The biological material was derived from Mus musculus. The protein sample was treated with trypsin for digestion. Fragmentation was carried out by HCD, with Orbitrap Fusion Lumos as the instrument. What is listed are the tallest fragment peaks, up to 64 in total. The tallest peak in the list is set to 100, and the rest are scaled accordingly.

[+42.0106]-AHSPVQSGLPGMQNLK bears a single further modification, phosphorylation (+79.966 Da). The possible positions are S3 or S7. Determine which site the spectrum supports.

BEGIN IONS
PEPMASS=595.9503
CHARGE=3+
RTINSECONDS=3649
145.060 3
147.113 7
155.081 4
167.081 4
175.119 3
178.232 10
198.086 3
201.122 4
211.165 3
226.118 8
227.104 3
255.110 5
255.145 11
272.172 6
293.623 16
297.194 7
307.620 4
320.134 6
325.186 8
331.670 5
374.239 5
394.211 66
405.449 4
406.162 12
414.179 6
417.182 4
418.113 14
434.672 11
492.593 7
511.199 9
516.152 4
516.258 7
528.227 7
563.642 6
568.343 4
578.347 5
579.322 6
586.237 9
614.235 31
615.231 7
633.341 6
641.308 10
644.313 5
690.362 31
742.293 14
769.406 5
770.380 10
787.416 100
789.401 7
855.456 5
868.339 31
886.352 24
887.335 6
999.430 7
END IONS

A fit to b3 at 418.113, b5 at 614.235 and b6 at 742.293 is obtained with S3 and not with S7. The peptide is [+42.0106]-AHS[+79.9663]PVQSGLPGMQNLK; the site is S3.

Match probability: 99%
Peak identities: 787.416 (y7) | 394.211 (y7^2) | 614.235 (b5) | 868.339 (b8-18) | 690.362 (y6) | 886.352 (b8) | 418.113 (b3) | 742.293 (b6) | 406.162 (b7-18^2) | 434.672 (b8-18^2) | 770.380 (y7-17) | 641.308 (int. PGMQNL) | 586.237 (a5) | 325.186 (int. PVQ) | 999.430 (b9) | 528.227 (int. PGMQN) | 147.113 (y1) | 516.258 (b5-98) | 320.134 (b3-98) | 633.341 (y5) | 414.179 (int. PGMQ) | 374.239 (y3) | 644.313 (b6-98) | 307.620 (b5^2) | 155.081 (int. PG) | 145.060 (int. SG)